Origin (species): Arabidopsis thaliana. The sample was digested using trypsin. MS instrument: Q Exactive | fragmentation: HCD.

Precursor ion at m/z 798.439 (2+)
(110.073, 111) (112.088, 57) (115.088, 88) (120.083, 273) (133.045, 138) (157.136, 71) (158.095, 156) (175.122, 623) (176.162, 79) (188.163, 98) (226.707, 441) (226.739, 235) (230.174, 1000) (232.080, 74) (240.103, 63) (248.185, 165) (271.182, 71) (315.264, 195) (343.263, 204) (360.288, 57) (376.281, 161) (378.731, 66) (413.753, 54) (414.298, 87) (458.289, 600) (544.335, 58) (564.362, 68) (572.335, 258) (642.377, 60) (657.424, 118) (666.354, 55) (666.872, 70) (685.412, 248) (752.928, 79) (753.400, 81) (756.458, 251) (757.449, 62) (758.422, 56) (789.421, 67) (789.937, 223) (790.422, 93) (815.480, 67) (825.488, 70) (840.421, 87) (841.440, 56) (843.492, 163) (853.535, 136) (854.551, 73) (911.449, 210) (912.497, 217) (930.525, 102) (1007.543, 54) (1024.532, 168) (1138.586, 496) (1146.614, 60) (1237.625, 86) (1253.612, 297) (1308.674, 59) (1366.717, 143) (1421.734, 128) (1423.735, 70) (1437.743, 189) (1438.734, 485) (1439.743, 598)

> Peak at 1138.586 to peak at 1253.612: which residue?
Delta = 115.026; match: aspartate (D) (residue mass 115.027).

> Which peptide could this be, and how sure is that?
1. [+229.1629]-LDNLASSFC[+57.0215]ALR: 0.99

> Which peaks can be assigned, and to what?
112.088 is immonium R-NH3, 120.083 is immonium F, 133.045 is immonium C(cam), 158.095 is y1-NH3, 175.122 is y1, 230.174 is cleaved tag, 232.080 is int C[+57.0215]A, 271.182 is y2-NH3, 315.264 is a1, 343.263 is b1, 458.289 is b2, 544.335 is a3, 572.335 is b3, 657.424 is a4, 666.354 is y5, 685.412 is b4, 753.400 is y6, 756.458 is b5, 757.449 is b5 isotope, 789.421 is precursor-H2O²⁺, 789.937 is precursor-NH3²⁺, 825.488 is b6-H2O, 840.421 is y7, 843.492 is b6, 911.449 is y8, 912.497 is b7-H2O, 930.525 is b7, 1024.532 is y9, 1138.586 is y10, 1237.625 is b9, 1253.612 is y11, 1308.674 is b10, 1421.734 is b11

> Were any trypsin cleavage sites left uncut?
Missed sites: 0.